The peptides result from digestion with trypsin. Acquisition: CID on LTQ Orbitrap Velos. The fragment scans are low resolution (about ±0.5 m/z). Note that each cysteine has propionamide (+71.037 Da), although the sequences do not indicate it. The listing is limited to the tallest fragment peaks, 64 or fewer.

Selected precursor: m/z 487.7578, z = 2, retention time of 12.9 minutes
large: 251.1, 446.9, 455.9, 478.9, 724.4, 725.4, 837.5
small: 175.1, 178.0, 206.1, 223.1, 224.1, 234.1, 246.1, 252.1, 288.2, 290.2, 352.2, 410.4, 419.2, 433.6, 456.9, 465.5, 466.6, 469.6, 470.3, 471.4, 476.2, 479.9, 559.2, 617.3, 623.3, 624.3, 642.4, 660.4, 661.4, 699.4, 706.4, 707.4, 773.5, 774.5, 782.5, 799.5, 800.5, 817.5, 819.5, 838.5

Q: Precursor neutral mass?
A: 973.501 Da, found by subtracting 1.00728 from the m/z and multiplying the difference by 2.

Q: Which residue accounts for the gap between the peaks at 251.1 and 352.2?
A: A residue mass of 101.0, that of threonine (T), matches the observed gap of 101.1.

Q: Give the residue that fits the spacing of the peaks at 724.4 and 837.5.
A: Difference 113.1, in line with leucine or isoleucine (L/I) (residue mass 113.1).

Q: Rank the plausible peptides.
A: HLTM[Oxidation]SITR
Certainty: 0.99

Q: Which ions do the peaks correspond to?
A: y1 (175.1), y4 (476.2), y5 (623.3), y6 (724.4), y7 (837.5), b2 (251.1), b3 (352.2), y6-H2O (706.4), a2 (223.1), p-H2O 2+ (478.9), y5 isotope (624.3), y6 isotope (725.4), y7 isotope (838.5)

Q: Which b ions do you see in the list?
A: b2 and b3.

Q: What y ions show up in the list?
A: y1, y4, y5, y6 and y7.